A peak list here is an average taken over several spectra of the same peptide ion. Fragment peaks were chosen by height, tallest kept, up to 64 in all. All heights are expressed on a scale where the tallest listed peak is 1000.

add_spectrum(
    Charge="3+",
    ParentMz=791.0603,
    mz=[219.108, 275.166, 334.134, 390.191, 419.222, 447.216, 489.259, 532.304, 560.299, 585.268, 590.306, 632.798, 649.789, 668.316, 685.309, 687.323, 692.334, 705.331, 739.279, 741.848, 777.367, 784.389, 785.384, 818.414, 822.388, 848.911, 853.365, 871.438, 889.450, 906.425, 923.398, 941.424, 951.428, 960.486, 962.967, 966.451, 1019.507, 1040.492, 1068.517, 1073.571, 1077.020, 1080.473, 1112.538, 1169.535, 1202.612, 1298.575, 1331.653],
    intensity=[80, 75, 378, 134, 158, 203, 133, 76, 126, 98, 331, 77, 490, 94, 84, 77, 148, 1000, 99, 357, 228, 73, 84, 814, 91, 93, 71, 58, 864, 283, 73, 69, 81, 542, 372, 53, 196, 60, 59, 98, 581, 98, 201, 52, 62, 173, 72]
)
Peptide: FADLIDEHVEELAALDTVDAGK (confidence 0.99)
Mods: none | Calculated monoisotopic mass: 2370.1591 Da | Backbone bonds with an ion: 19 of 21
Fragment matches:
275.166  y3
390.191  y4
489.259  y5
590.306  y6
705.331  y7
818.414  y8
889.450  y9
960.486  y10
1073.571  y11
1202.612  y12
1331.653  y13
784.389  y15^2
848.911  y16^2
906.425  y17^2
962.967  y18^2
1019.507  y19^2
1077.020  y20^2
1112.538  y21^2
219.108  b2
334.134  b3
447.216  b4
560.299  b5
941.424  b8
1040.492  b9
1169.535  b10
585.268  b10^2
1298.575  b11
649.789  b11^2
741.848  b13^2
777.367  b14^2
687.323  y7-H2O
871.438  y9-H2O
1068.517  y20-NH3^2
419.222  a4
532.304  a5

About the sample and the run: The sample material stems from Zea mays. Fragmentation type: CID.